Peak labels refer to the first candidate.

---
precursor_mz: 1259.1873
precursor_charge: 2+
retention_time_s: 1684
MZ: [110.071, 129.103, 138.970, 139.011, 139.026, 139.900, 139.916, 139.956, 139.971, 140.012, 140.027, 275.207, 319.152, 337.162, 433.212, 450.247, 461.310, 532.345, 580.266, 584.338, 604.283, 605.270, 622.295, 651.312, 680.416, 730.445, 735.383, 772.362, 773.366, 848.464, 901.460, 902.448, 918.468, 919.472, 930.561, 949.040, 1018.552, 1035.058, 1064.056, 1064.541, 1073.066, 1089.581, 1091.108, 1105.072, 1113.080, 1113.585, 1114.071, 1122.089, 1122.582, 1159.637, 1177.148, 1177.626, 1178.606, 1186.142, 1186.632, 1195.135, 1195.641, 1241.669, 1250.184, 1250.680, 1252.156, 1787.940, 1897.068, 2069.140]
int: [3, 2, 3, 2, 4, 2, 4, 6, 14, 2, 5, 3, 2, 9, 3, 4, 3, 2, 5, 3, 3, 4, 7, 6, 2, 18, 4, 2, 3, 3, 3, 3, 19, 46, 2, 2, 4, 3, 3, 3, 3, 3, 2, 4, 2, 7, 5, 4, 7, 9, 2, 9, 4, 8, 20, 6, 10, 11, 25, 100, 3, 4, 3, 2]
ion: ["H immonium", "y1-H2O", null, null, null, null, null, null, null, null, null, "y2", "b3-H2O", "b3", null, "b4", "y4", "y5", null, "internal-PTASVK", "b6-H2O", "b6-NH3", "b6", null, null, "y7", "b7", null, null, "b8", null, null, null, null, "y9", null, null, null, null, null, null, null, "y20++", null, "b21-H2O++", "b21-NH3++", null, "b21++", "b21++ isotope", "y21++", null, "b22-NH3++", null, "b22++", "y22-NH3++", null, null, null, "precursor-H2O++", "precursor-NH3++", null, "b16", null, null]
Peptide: QAHIGDIITCHIRESIPTASVKK
Est. probability: 0.99
Close rivals: -
PTMs: none
Formula: C109H185N33O33S
Calculated mass: 2516.3533 Da
Precursor error: +2.7 ppm
From protein: Large ribosomal subunit protein uL14 (rplN, B2UMS9)
Residues: 31-53

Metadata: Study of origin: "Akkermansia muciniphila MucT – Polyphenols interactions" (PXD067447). The sample was taken from Akkermansia muciniphila ATCC BAA-835. The proteins had been digested by trypsin. Acquisition: HCD on Orbitrap Exploris 480.